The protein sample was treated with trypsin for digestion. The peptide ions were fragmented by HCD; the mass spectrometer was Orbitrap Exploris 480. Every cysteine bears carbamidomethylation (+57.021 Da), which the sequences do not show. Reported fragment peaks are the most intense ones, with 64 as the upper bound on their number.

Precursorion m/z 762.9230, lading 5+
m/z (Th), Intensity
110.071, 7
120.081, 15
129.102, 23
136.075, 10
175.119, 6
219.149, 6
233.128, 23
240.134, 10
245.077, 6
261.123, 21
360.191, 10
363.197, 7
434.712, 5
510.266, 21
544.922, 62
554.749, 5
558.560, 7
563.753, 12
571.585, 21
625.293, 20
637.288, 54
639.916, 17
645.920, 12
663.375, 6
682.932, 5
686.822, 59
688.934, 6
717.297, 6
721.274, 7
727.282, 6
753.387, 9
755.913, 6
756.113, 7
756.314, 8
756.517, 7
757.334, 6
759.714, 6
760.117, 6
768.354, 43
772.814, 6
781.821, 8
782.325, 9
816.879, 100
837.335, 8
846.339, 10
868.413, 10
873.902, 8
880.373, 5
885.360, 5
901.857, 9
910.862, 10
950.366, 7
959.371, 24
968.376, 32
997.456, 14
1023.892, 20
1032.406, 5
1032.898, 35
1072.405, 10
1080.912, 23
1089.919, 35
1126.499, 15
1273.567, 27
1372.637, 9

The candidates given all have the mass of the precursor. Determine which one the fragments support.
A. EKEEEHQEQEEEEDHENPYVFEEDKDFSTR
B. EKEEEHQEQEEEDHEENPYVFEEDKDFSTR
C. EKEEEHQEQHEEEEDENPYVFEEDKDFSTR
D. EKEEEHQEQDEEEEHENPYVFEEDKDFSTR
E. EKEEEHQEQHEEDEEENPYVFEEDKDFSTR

C: EKEEEHQEQHEEEEDENPYVFEEDKDFSTR.

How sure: 0.98
Marked peaks: 110.07 is H immonium, 120.08 is F immonium, 136.08 is Y immonium, 175.12 is y1, 233.13 is int. PY-CO, 240.13 is b2-H2O, 245.08 is int. ED, 261.12 is int. PY, 360.19 is int. PYV, 363.20 is y3, 434.71 is y7²⁺, 510.27 is y4, 544.92 is y13³⁺, 554.75 is y9-H2O²⁺, 563.75 is y9²⁺, 625.29 is y5, 637.29 is y10²⁺, 645.92 is b15³⁺, 686.82 is y11²⁺, 688.93 is b16³⁺, 717.30 is b11²⁺, 753.39 is y6, 768.35 is y12²⁺, 772.81 is b12-H2O²⁺, 781.82 is b12²⁺, 782.33 is b6, 816.88 is y13²⁺, 837.34 is b13-H2O²⁺, 846.34 is b13²⁺, 868.41 is y7, 873.90 is y14²⁺, 901.86 is b14-H2O²⁺, 910.86 is b14²⁺, 959.37 is b15-H2O²⁺, 968.38 is b15²⁺, 997.46 is y8, 1023.89 is b16-H2O²⁺, 1032.90 is b16²⁺, 1080.91 is b17-H2O²⁺, 1089.92 is b17²⁺, 1126.50 is y9, 1273.57 is y10, 1372.64 is y11